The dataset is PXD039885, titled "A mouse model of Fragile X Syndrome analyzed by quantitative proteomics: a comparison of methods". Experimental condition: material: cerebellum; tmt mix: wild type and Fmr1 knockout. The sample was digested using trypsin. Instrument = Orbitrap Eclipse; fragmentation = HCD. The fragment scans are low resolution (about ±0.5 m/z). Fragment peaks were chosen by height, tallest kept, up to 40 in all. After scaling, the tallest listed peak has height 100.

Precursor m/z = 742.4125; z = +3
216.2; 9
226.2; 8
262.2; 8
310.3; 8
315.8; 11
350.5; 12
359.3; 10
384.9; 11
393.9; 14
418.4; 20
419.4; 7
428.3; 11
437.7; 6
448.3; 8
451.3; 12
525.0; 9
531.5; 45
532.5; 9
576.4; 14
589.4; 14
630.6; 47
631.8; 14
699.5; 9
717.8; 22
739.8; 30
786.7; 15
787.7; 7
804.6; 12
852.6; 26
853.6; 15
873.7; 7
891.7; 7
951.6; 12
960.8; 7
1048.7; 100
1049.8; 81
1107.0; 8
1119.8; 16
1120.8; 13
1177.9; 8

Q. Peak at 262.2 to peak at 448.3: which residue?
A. For a gap of 186.1, the match is tryptophan (W), with residue mass 186.1.

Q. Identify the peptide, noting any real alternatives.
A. [+304.2071]-LIVSSSSQAPVIYQWSR (0.99)

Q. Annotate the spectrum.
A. 262.2 y2, 315.8 b3 2+, 418.4 b1, 419.4 b1 isotope, 448.3 y3, 525.0 y8 2+, 531.5 b2, 532.5 b2 isotope, 576.4 y4, 589.4 b9 2+, 630.6 b3, 699.5 b4-H2O, 786.7 b5-H2O, 787.7 b5-H2O isotope, 804.6 b5, 852.6 y6, 853.6 y6 isotope, 873.7 b6-H2O, 891.7 b6, 951.6 y7, 960.8 b7-H2O, 1048.7 y8, 1049.8 y8 isotope, 1119.8 y9, 1120.8 y9 isotope, 1177.9 b9

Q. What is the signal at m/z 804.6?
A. At m/z 804.6: b5, corresponding to the first 5 residues (LIVSS), charge 1+.

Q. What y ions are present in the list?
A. y2, y3, y4, y6, y7, y8 and y9.

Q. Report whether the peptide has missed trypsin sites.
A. No missed cleavages.

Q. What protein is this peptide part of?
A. Leucine-rich repeat LGI family member 3 (Lgi3, Q8K406), residues 390 to 406.